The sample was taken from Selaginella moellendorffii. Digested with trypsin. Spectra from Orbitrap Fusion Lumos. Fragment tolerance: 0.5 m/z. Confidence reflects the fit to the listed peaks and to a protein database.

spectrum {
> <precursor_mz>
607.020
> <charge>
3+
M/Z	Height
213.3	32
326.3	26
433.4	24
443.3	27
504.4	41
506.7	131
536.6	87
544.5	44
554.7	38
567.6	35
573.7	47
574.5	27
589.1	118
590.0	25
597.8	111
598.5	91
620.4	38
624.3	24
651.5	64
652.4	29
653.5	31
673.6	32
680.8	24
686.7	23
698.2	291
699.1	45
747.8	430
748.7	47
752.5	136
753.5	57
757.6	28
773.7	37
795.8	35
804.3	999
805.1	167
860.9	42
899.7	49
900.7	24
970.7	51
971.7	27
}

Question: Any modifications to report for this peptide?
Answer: No modification to report.

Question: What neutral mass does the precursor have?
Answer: 1818.038 Da; that is (m/z − 1.00728) times 3.

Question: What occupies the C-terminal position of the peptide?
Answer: It is lysine (K).

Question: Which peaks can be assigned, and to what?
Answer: 804.3 -> y15 2+, 747.8 -> y14 2+, 698.2 -> y13 2+, 536.6 -> y15 3+, 567.6 -> b11 2+, 757.6 -> y7, 443.3 -> y4-NH3, 326.3 -> b3

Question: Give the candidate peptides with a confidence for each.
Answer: VLIVGQDHSLALLQQGK, 0.99

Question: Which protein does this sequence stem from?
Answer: ER membrane protein complex subunit 1 (SELMODRAFT_84520, D8R415), residues 358 to 374 (shared; other genes: 1).

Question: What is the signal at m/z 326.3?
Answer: m/z 326.3 is assigned as b3, that is, the first 3 residues (VLI), charge 1+.

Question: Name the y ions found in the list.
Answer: y7, y13, y14 and y15.

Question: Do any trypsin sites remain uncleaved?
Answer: No missed sites.